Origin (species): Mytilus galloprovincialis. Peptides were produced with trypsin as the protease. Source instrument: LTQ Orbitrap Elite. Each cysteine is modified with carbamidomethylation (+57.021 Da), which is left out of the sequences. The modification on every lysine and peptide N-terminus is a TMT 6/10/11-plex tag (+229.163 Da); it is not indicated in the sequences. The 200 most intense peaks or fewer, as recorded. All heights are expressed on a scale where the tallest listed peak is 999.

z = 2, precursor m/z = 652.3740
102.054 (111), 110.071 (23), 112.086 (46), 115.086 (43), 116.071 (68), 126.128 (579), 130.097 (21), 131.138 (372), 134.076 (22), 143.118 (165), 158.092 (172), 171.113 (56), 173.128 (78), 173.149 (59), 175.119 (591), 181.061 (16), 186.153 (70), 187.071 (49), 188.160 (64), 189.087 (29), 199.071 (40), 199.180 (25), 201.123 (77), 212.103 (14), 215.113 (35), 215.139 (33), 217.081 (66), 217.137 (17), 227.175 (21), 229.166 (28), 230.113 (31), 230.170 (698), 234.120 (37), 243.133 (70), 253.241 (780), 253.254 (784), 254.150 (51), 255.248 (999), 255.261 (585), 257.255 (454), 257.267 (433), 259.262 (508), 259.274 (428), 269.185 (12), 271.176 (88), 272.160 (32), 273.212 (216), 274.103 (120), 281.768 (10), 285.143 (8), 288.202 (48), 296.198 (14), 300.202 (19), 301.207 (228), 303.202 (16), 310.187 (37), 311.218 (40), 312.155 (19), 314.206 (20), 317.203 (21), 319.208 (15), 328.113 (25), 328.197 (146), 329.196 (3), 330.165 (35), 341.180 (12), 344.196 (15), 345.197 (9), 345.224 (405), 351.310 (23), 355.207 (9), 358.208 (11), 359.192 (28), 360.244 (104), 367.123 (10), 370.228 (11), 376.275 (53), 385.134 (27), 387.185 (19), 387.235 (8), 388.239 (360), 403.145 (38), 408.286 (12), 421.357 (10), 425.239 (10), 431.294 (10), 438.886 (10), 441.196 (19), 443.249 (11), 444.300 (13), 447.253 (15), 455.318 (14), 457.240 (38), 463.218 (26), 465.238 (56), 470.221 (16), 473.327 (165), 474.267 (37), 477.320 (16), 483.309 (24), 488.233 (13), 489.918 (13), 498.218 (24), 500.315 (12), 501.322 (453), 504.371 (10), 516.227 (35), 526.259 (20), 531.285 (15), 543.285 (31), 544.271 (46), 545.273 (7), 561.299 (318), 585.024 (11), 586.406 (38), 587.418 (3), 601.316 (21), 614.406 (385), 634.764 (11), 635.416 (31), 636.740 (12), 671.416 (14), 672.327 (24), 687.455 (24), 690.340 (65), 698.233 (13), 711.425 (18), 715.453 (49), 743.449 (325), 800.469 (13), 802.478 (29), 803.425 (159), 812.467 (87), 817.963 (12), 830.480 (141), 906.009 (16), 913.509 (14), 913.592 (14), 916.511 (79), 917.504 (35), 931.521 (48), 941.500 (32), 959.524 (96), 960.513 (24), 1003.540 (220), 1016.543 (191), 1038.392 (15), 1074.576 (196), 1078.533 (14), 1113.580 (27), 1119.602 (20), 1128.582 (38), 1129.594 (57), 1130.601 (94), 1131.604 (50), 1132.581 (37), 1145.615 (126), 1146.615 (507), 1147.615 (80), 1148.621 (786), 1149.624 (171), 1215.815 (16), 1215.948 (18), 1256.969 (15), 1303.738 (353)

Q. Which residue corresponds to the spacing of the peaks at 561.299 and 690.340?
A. Gap 129.041: glutamate (E), residue mass 129.043.

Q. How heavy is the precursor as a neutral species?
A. From (m/z − 1.00728) × 2 we get 1302.733 Da.

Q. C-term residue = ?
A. Arginine, R.

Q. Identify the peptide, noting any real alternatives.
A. ASILESEGIR [0.99]

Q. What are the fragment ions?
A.
230.170 → intact tag
175.119 → y1+
126.128 → reporter
501.322 → b3+
345.224 → y3+
614.406 → b4+
131.138 → reporter
388.239 → b2+
1303.738 → prec+
743.449 → b5+
561.299 → y5+
301.207 → b1+
1003.540 → y9+
273.212 → a1+
1016.543 → b8+
158.092 → y1-NH3+
473.327 → a3+
803.425 → y7+
328.197 → y3-NH3+
830.480 → b6+
274.103 → SEG internal
102.054 → Imm-E
360.244 → a2+
959.524 → b7+
271.176 → y2-NH3+
812.467 → b6-H2O+
916.511 → y8+
690.340 → y6+
715.453 → a5+
288.202 → y2+
112.086 → Imm-R-NH3
544.271 → y5-NH3+
403.145 → ESEG internal
457.240 → y4-NH3+
474.267 → y4+
330.165 → LES internal
543.285 → y5-H2O+
672.327 → y6-H2O+
483.309 → b3-H2O+
314.206 → SIL internal
387.185 → SEGI internal
312.155 → LES-H2O internal
296.198 → SIL-H2O internal
443.249 → SILE internal
370.228 → b2-H2O+
545.273 → y5-NH3+ M+1

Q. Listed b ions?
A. b1, b2, b3, b4, b5, b6, b7 and b8.

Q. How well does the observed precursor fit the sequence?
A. Against the calculated m/z of 652.3746, the error is -0.9 ppm.